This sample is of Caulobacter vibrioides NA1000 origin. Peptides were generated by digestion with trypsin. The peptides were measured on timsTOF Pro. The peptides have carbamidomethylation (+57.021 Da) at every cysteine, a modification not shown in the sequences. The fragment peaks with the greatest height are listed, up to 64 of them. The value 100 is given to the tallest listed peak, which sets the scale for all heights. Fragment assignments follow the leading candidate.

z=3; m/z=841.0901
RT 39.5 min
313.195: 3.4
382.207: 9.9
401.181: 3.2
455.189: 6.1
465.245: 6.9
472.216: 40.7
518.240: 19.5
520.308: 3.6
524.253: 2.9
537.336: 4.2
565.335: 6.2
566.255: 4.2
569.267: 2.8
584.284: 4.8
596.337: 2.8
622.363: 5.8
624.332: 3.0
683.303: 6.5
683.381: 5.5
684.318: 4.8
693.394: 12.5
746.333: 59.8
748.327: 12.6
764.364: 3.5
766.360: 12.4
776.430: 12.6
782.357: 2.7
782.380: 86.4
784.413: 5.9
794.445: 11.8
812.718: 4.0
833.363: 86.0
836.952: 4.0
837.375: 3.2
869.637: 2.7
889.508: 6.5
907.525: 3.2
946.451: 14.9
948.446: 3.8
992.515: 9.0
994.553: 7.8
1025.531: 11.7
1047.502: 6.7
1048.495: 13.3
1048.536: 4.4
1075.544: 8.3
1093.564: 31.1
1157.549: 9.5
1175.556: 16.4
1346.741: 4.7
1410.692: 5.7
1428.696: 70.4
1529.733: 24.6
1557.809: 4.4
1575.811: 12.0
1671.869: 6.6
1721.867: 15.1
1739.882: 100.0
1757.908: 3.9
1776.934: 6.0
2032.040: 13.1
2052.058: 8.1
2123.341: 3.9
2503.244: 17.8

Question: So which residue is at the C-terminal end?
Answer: Arginine [R].

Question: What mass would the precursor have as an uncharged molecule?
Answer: It comes to 2520.248 Da, via (m/z − 1.00728) × 3.

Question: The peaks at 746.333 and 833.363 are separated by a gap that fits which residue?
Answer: The gap comes to 87.030. The residue that fits is serine (S), residue mass 87.032.

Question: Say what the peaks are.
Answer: {"518.240": "y4", "746.333": "y6", "833.363": "y7", "946.451": "y8", "1047.502": "y9", "524.253": "y9²⁺", "1175.556": "y10", "1428.696": "y13", "1529.733": "y14", "1739.882": "y16", "1025.531": "y19²⁺", "401.181": "b4", "472.216": "b5", "569.267": "b6", "683.303": "b7", "782.380": "b8", "992.515": "b10", "1093.564": "b11", "1575.811": "b16", "1157.549": "y10-H2O", "1410.692": "y13-H2O", "1721.867": "y16-H2O", "2032.040": "y19-H2O", "455.189": "b5-NH3", "764.364": "b8-H2O", "1075.544": "b11-H2O", "1557.809": "b16-H2O", "1671.869": "b17-NH3", "1757.908": "b18-H2O", "382.207": "int(APNV)", "565.335": "int(PLTPGV)", "596.337": "int(PGVQTI)"}

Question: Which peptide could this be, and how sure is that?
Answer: {"AQSNAPNVPLTPGVQTISPMPMDR": "almost certain, 99%"}

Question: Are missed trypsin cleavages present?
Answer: None were missed.

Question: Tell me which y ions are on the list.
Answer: y4, y6, y7, y8, y9, y10, y13, y14, y16 and y19.

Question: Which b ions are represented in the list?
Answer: b4, b5, b6, b7, b8, b10, b11 and b16.

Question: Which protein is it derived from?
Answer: Multicopper oxidase PcoA (CCNA_01015, A0A0H3C598), residues 382 to 405.